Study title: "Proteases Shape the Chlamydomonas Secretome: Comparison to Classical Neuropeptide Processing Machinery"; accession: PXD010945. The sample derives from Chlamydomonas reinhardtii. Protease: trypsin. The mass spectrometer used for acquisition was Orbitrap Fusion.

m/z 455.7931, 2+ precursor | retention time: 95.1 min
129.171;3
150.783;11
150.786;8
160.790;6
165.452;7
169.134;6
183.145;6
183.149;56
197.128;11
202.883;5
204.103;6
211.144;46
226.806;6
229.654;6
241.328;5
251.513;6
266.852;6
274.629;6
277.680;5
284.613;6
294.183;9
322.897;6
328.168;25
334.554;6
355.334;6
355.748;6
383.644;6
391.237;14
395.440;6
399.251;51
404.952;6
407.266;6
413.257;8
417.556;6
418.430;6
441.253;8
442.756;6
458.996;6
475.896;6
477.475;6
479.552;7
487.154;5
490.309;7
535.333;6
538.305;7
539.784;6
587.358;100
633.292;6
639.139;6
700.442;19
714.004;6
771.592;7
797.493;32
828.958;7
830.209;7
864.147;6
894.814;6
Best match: IPLPVMLK 0.99
Formula: C44H79N9O9S | Precursor error: -0.5 ppm | Matched intensity: 60% | Cleavages seen: 5 of 7 | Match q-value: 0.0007 | Observed mass: 909.572 Da
Peak annotations:
129.171;3 [unknown]
150.783;11 [unknown]
150.786;8 [unknown]
160.790;6 [unknown]
165.452;7 [unknown]
169.134;6 [internal PV-CO]
183.145;6 [unknown]
183.149;56 [a2]
197.128;11 [internal PV]
202.883;5 [unknown]
204.103;6 [unknown]
211.144;46 [b2]
226.806;6 [unknown]
229.654;6 [unknown]
241.328;5 [unknown]
251.513;6 [unknown]
266.852;6 [unknown]
274.629;6 [unknown]
277.680;5 [unknown]
284.613;6 [unknown]
294.183;9 [y5(2+)]
322.897;6 [unknown]
328.168;25 [internal PVM]
334.554;6 [unknown]
355.334;6 [unknown]
355.748;6 [unknown]
383.644;6 [unknown]
391.237;14 [y3]
395.440;6 [unknown]
399.251;51 [y7(2+)]
404.952;6 [unknown]
407.266;6 [internal PLPV]
413.257;8 [unknown]
417.556;6 [unknown]
418.430;6 [unknown]
441.253;8 [internal LPVM]
442.756;6 [unknown]
458.996;6 [unknown]
475.896;6 [unknown]
477.475;6 [unknown]
479.552;7 [unknown]
487.154;5 [unknown]
490.309;7 [y4]
535.333;6 [unknown]
538.305;7 [internal PLPVM]
539.784;6 [unknown]
587.358;100 [y5]
633.292;6 [unknown]
639.139;6 [unknown]
700.442;19 [y6]
714.004;6 [unknown]
771.592;7 [unknown]
797.493;32 [y7]
828.958;7 [unknown]
830.209;7 [unknown]
864.147;6 [unknown]
894.814;6 [unknown]